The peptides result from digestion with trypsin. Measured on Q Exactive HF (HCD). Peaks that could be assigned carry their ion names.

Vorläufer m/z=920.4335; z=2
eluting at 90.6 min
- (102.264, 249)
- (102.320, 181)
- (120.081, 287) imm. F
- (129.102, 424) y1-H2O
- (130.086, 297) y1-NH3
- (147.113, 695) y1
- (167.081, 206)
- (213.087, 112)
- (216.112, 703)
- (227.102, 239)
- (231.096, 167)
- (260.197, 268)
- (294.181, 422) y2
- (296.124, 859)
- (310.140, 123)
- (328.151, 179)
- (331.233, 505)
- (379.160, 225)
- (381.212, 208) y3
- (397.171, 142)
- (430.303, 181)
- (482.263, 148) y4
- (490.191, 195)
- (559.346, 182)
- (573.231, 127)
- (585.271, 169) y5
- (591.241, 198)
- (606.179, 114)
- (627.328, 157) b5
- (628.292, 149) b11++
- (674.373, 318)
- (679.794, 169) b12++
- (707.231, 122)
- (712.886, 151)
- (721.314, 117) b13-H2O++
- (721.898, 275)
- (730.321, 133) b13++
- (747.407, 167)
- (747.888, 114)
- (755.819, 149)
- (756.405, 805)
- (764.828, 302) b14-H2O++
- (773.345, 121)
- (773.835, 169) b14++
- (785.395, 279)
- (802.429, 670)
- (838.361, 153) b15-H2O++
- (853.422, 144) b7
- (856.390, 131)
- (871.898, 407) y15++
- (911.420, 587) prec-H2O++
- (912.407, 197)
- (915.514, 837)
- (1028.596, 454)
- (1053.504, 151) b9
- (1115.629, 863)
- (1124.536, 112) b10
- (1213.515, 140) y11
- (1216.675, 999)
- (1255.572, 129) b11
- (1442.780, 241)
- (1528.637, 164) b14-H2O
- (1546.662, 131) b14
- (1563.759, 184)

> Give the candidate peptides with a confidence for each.
PPFERPEAEAMCTSFK [fairly confident, 90%]

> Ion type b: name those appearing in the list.
b5, b7, b9, b10, b11, b12, b13 and b14.

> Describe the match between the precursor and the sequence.
The calculated m/z comes out at 920.4238, for an error of +10.5 ppm.

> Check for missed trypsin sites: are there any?
Zero missed sites.